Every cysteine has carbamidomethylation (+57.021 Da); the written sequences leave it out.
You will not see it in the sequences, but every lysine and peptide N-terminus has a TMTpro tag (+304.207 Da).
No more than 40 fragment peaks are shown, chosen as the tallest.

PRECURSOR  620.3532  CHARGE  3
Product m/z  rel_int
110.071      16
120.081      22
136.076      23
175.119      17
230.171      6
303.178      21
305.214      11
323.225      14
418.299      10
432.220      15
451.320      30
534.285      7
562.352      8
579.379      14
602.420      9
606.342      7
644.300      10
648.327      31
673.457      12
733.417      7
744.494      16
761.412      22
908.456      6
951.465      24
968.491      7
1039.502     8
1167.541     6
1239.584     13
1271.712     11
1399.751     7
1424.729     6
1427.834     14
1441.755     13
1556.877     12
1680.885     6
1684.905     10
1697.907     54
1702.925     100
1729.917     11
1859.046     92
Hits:
1. ILAAAFPARPDEQR (prob. 0.99)
Modifications: only the fixed ones; Calculated mass: 1858.0386 Da; Precursor mass error: -0.4 ppm; Share of listed intensity explained: 43%; Cleavages seen: 9 of 13; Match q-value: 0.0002
What each peak is:
y1 175.119
y2 303.178
y3 432.220
y5 644.300
y8 968.491
y13 1441.755
b1 418.299
b3 602.420
b4 673.457
b5 744.494
b11 1427.834
b12 1556.877
y8-NH3 951.465
y13-NH3 1424.729
precursor 1859.046
imm(F) 120.081
intact tag 305.214

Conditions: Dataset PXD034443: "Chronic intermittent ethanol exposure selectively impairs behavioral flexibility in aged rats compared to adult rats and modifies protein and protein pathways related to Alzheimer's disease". The material is from Rattus norvegicus. Sample details: material: hippocampus; time: young adult (8 weeks old at start); tmt mix: ethanol gavage and water gavage rats; fraction: 16. Proteins were digested with trypsin. The instrument was Q Exactive HF.